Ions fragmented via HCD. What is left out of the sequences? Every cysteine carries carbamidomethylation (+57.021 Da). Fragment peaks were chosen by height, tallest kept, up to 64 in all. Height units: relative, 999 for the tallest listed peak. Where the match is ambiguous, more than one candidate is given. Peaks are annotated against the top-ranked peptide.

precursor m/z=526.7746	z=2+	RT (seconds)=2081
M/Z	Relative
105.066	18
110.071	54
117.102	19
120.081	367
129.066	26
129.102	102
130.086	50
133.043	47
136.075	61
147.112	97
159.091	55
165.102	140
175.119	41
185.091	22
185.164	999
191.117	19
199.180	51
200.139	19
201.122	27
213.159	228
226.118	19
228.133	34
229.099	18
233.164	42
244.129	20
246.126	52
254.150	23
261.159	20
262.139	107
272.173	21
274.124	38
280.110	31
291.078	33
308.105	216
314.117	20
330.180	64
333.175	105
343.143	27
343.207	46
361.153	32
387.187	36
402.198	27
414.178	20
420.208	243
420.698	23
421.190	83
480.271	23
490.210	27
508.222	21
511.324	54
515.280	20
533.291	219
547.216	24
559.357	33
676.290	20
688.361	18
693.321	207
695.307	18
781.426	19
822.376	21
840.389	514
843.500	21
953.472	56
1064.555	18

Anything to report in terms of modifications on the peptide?
No, there is none to report.

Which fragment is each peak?
* 147.11 = y1
* 262.14 = y2
* 333.18 = y3
* 420.21 = y4
* 533.29 = y5
* 693.32 = y6
* 840.39 = y7
* 420.70 = y7^2
* 953.47 = y8
* 213.16 = b2
* 129.10 = y1-H2O
* 130.09 = y1-NH3
* 244.13 = y2-H2O
* 402.20 = y4-H2O
* 515.28 = y5-H2O
* 676.29 = y6-NH3
* 822.38 = y7-H2O
* 185.16 = a2
* 201.12 = internal LS
* 233.16 = internal IF-CO
* 261.16 = internal IF
* 280.11 = internal FC-CO
* 308.11 = internal FC
* 343.14 = internal CLS-H2O
* 361.15 = internal CLS
* 387.19 = internal LSAD
* 421.19 = internal IFC
* 508.22 = internal FCLS
* 120.08 = Imm-F
* 133.04 = Imm-C(cam)

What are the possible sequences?
VIFCLSADK
Probability: 99%

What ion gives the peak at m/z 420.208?
The m/z 420.208 peak is y4, meaning the last 4 residues (SADK), charge 1+.

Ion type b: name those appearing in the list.
b2.

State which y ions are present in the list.
y1, y2, y3, y4, y5, y6, y7 and y8.